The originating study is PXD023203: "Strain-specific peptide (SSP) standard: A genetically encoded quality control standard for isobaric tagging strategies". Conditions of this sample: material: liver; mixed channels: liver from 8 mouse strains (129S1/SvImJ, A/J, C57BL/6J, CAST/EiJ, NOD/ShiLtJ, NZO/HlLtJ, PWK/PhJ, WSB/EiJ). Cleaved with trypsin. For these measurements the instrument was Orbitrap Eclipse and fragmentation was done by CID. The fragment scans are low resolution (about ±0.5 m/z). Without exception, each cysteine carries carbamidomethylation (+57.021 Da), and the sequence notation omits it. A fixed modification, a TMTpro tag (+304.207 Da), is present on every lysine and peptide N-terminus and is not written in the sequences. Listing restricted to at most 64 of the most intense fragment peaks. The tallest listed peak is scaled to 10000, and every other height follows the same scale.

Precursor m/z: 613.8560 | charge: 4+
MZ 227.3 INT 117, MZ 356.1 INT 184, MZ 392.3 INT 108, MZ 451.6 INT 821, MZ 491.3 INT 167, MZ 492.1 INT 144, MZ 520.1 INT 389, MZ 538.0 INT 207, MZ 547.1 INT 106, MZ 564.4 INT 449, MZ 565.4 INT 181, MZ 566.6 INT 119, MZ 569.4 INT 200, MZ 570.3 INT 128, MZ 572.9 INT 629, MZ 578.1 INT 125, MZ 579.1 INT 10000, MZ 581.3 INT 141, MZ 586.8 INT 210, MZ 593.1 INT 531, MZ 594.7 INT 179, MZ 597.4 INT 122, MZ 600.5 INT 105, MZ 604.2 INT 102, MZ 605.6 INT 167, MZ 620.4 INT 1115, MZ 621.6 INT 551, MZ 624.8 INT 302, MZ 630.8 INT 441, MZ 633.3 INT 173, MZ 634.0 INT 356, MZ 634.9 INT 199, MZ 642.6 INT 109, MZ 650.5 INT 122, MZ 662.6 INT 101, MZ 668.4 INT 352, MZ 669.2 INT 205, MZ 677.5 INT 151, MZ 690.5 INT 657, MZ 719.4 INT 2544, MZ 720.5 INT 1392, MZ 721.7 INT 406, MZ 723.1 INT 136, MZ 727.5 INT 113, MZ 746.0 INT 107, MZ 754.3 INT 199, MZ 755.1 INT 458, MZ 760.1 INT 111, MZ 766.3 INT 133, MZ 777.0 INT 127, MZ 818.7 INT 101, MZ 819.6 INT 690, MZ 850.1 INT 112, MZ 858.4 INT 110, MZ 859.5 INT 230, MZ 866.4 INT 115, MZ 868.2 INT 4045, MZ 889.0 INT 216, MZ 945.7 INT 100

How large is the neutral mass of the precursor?
The m/z less the proton mass (1.00728), all multiplied by 4, is 2451.395 Da.

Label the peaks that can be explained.
y12^3+ (579.1); b4 (719.4); b4 M+1 (720.5); b3 (620.4); y5^2+ or y1 (451.6); y2 (564.4); y6^2+ (520.1); y2 M+1 (565.4)

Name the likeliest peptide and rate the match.
* SVEVPEELQVHSHLLK (0.99)

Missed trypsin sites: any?
Missed sites: 0.

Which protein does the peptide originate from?
2-oxoadipate dehydrogenase complex component E1 (Dhtkd1, A2ATU0), residues 539 to 554.